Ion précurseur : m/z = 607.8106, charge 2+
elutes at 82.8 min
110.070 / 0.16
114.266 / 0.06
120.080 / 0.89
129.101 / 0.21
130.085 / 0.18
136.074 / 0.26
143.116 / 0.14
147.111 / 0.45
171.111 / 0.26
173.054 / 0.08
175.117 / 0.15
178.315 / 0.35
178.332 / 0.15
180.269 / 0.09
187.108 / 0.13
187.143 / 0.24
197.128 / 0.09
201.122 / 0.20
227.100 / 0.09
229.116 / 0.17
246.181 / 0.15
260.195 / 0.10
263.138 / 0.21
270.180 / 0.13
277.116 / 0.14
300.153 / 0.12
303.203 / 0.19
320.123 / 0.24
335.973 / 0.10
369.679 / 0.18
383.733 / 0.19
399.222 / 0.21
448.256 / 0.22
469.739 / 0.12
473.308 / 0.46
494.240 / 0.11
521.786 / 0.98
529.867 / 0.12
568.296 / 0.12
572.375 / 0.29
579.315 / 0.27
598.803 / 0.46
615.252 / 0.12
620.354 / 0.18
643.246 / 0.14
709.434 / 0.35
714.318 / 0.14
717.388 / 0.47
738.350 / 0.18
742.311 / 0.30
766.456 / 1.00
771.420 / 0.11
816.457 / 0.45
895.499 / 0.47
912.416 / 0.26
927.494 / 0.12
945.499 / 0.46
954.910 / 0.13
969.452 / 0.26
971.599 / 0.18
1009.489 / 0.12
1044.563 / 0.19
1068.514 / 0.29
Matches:
  GDFEGHVGLGVK (confidence 0.99)
Modified residues: none | Calculated mass: 1213.6091 Da | Explained intensity: 58% | Backbone bonds with an ion: 9 of 11 | Source protein: Small ribosomal subunit protein uS5 (FGENESH: predicted gene_3.548, A0A061AXW8) | Organism: Rhodotorula toruloides | Order not shown by the fragments: G1-D2, G8-L9
Peak assignments: 766.46 -> y8 | 521.79 -> y10 2+ | 120.08 -> Imm-F | 895.50 -> y9 | 598.80 -> prec-H2O 2+ | 473.31 -> y5 | 147.11 -> y1 | 709.43 -> y7 | 742.31 -> b7 | 572.38 -> y6 | 1068.51 -> b11 | 171.11 -> internal-GL | 912.42 -> b9 | 320.12 -> b3 | 448.26 -> y9 2+ | 129.10 -> y1-H2O | 303.20 -> y3 | 383.73 -> y8 2+ | 130.09 -> y1-NH3 | 110.07 -> Imm-H | 246.18 -> y2 | 143.12 -> internal-GL-CO | 643.25 -> b6 | 277.12 -> internal-FE | 714.32 -> a7 | 270.18 -> internal-VGL | 615.25 -> a6 | 173.05 -> b2

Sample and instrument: Species listed for the study: Yarrowia lipolytica and Rhodotorula toruloides. Sample conditions: strain: IFO0880; material: cells; method: label-free data-dependent acquisition, Orbitrap Fusion Lumos. Digestion enzyme: trypsin. MS2 fragmentation method: HCD.